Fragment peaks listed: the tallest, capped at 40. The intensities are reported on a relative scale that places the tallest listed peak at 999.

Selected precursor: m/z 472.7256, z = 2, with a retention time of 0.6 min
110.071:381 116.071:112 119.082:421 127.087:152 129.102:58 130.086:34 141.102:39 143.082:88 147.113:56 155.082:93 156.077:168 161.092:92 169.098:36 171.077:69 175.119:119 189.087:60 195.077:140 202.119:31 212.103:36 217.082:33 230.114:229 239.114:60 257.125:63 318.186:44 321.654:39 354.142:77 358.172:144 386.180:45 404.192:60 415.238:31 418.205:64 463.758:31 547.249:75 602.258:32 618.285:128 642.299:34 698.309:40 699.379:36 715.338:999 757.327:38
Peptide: TQPAENER (99%)
Elemental formula: C37H61N13O16
Precursor error: +0.8 ppm
Explained intensity: 43%
Bond coverage: 5 of 7
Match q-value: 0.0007
Residues the ladder does not order: T1-Q2, N6-E7
Interpreted peaks:
110.071 381 ?
116.071 112 ?
119.082 421 ?
127.087 152 ?
129.102 58 ?
130.086 34 ?
141.102 39 internal PA-CO
143.082 88 ?
147.113 56 ?
155.082 93 ?
156.077 168 ?
161.092 92 ?
169.098 36 internal PA
171.077 69 ?
175.119 119 y1
189.087 60 ?
195.077 140 ?
202.119 31 a2
212.103 36 b2-H2O
217.082 33 ?
230.114 229 b2
239.114 60 ?
257.125 63 ?
318.186 44 ?
321.654 39 ?
354.142 77 ?
358.172 144 y6^2
386.180 45 ?
404.192 60 ?
415.238 31 ?
418.205 64 y3
463.758 31 ?
547.249 75 y4
602.258 32 ?
618.285 128 y5
642.299 34 ?
698.309 40 y6-NH3
699.379 36 ?
715.338 999 y6
757.327 38 ?

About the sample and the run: Enzymatic digestion was performed using trypsin. The method of fragmentation was HCD.